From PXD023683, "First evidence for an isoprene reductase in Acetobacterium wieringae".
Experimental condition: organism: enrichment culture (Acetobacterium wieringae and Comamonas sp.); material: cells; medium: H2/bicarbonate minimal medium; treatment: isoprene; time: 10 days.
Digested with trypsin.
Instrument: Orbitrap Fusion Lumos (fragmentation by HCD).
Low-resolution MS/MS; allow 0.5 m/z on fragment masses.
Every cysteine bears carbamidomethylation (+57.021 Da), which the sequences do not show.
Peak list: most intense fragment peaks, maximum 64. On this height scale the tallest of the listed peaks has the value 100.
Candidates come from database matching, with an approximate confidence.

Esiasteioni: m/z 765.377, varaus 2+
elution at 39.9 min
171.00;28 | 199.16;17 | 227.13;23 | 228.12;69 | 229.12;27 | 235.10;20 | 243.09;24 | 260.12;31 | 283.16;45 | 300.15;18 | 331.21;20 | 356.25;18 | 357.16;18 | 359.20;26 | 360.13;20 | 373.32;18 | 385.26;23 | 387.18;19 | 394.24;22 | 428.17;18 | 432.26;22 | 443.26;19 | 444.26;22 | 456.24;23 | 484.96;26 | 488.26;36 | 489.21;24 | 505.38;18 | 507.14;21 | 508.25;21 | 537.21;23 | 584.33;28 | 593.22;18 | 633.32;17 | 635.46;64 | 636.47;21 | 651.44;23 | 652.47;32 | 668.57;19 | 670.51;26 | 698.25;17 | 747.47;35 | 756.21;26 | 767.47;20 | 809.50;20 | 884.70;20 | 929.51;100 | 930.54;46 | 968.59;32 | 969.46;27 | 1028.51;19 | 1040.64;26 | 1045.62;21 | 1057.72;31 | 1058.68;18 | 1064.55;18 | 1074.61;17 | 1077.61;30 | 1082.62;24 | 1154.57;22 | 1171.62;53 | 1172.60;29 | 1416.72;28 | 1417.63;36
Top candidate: IGGMNQYMFDIIK
Posterior probability: 99%
Competing matches: none in contention
Modified residues: none
Calculated mass: 1528.7418 Da
Observed mass: 1528.739 Da
Stretches of unproven order: Y7-M8, I12-K13
Peak annotations:
b2: 171.00
b3: 228.12
y2: 260.12
a4: 331.21
y3-NH3: 356.25
b4: 359.20
y3: 373.32
b5-NH3: 456.24
y4: 488.26
b6-NH3: 584.33
y5: 635.46
y5 13C: 636.47
y7: 929.51
y7 13C: 930.54
y8: 1057.72
y8 13C: 1058.68
y9-NH3: 1154.57
y9: 1171.62
y9 13C: 1172.60
y12: 1416.72